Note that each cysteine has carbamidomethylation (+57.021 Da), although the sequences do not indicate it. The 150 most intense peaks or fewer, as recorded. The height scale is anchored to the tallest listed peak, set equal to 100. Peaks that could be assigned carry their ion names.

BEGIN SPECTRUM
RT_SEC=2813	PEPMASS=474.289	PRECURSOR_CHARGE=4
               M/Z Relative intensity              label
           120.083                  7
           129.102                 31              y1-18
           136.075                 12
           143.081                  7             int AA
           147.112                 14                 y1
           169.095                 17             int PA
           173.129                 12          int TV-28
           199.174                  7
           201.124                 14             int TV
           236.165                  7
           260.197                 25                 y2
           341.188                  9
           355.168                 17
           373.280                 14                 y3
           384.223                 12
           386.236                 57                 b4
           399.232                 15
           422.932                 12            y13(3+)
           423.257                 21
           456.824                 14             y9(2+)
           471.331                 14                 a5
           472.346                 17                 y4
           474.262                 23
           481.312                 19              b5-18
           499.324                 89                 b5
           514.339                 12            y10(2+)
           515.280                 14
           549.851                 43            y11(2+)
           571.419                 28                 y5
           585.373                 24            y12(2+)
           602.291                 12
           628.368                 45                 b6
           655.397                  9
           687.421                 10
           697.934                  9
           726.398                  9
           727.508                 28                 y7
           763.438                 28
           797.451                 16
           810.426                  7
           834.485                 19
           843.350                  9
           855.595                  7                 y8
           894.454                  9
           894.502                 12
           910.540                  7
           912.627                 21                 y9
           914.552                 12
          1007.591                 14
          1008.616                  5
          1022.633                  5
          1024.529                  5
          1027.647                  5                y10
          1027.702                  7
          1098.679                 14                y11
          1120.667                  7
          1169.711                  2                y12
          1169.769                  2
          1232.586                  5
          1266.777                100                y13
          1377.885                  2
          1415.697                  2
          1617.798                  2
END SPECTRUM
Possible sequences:
1. KTVGIEPAADGKGVVVILK: 99%
Mods: none
Elemental formula: C86H152N22O25
Share of listed intensity explained: 65%
Backbone bonds with an ion: 14 of 18
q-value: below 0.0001
Residues the ladder does not order: K1-G4, G13-V14

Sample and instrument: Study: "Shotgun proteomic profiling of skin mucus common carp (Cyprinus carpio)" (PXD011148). The sample was taken from Cyprinus carpio. Experimental condition: material: skin mucus; treatment: Ichthyophthirius multifiliis exposure by cohabitation; time: 9 days post-exposure; group: exposed 9 days. The proteins underwent trypsin digestion. Mass spectrometer: TripleTOF 5600.